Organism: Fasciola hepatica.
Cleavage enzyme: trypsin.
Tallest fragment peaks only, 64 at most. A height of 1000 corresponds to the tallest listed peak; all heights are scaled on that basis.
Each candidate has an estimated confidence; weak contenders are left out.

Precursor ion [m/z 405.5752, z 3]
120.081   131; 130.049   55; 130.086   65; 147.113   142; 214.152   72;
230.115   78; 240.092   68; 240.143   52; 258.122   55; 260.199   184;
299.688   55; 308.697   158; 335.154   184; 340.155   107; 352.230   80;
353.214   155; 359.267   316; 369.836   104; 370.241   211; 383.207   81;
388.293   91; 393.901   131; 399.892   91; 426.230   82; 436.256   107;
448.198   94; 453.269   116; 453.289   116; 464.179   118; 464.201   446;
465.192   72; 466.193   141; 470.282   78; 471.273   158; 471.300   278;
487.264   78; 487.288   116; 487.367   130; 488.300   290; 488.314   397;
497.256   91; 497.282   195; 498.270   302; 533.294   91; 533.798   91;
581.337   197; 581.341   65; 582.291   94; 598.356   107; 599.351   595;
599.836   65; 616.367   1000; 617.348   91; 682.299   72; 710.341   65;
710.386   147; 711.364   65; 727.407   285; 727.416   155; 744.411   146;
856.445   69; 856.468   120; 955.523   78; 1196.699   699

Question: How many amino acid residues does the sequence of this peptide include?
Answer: 10 residues in total.

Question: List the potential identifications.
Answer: KQLTQQEVLK
Confidence: 99%

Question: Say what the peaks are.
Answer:
120.081 → b2-H2O++
130.086 → y1-NH3+
147.113 → y1+
230.115 → internal-TQ
260.199 → y2+
352.230 → b3-H2O+
353.214 → b3-NH3+
359.267 → y3+
370.241 → b3+
399.892 → prec-NH3+++
453.289 → b4-H2O+
471.273 → y4-NH3+
471.300 → b4+
488.314 → y4+
581.341 → b5-H2O+
598.356 → y5-H2O+
599.351 → b5+
616.367 → y5+
710.386 → b6-NH3+
727.407 → b6+
744.411 → y6+
856.445 → b7+
955.523 → b8+

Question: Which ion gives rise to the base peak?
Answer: The annotation at m/z 616.367 is y5+, which stands for the last 5 residues (QEVLK), charge 1+.

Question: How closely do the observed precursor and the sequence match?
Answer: The m/z calculates to 405.5750, so the error is +0.6 ppm.

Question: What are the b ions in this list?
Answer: b3, b4, b5, b6, b7 and b8.

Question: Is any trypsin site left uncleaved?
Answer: Yes, 1: after K1.